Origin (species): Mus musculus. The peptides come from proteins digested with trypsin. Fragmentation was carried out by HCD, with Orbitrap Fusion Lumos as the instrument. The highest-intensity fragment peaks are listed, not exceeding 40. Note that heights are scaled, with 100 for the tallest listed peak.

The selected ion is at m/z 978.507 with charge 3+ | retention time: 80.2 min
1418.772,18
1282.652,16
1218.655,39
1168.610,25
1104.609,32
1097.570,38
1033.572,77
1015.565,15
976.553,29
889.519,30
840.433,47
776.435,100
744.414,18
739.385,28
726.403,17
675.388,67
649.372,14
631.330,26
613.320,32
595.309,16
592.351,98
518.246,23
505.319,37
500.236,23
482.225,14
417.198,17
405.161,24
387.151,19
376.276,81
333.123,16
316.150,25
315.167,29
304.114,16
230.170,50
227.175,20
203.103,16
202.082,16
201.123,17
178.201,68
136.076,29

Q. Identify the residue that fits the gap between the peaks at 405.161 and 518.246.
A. Observed 113.085, residue mass 113.084, matched to leucine or isoleucine (L/I).

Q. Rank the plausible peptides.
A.
1. TTSDLLLVMSNLYSLNAGSLTM(ox)SEK(tmt) (confident)

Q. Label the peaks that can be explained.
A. Y immonium at 136.076 | int. SL at 201.123 | int. SN at 202.082 | b2 at 203.103 | int. LL at 227.175 | intact tag at 230.170 | int. TSD at 304.114 | int. SNL at 315.167 | int. SDL at 316.150 | int. MSN at 333.123 | y1 at 376.276 | b4-H2O at 387.151 | b4 at 405.161 | int. TSDL at 417.198 | b5-H2O at 500.236 | y2 at 505.319 | b5 at 518.246 | y3 at 592.351 | b6-H2O at 613.320 | b6 at 631.330 | y4-CH4SO at 675.388 | b7-H2O at 726.403 | y4 at 739.385 | b7 at 744.414 | y5-CH4SO at 776.435 | y5 at 840.433 | y6-CH4SO at 889.519 | y7-CH4SO at 976.553 | y8-CH4SO at 1033.572 | y8 at 1097.570 | y9-CH4SO at 1104.609 | y9 at 1168.610 | y10-CH4SO at 1218.655 | y10 at 1282.652 | y12-CH4SO at 1418.772